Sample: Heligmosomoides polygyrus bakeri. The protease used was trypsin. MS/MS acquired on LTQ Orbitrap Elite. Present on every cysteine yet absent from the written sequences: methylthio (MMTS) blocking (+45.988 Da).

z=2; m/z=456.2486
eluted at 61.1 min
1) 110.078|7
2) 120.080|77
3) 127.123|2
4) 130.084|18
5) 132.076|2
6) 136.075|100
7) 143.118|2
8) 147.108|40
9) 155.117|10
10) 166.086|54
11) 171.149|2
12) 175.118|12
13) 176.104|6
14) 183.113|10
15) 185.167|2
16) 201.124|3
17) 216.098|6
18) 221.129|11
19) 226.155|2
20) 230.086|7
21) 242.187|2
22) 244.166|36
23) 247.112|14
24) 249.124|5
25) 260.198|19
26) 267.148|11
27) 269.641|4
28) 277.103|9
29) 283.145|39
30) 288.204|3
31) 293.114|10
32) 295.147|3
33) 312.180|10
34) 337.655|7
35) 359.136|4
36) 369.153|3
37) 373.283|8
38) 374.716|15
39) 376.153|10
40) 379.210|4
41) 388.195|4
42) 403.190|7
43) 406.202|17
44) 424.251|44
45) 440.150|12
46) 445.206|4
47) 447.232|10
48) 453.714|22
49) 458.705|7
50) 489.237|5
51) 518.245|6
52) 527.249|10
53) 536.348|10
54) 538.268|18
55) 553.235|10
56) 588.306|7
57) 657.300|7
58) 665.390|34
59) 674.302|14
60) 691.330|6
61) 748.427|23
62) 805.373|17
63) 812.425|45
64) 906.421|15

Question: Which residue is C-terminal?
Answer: Lysine, symbol K.

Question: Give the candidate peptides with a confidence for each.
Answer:
1) VM[+15.9949]EYLIK (99%)

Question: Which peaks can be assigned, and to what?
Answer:
130.084 → y1-NH3
136.075 → immonium Y
183.113 → b2-CH4SO
242.187 → y2-H2O
247.112 → b2
260.198 → y2
373.283 → y3
376.153 → b3
406.202 → internal EYL
424.251 → parent-CH4SO²⁺
440.150 → internal M[+15.9949]EY
536.348 → y4
553.235 → internal M[+15.9949]EYL
588.306 → b5-CH4SO
665.390 → y5
748.427 → y6-CH4SO
812.425 → y6

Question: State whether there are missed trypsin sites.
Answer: No site was missed.

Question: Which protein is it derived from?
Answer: Heat shock protein 70 (HPBE_LOCUS7142, A0A183FJF4), residues 291 to 297.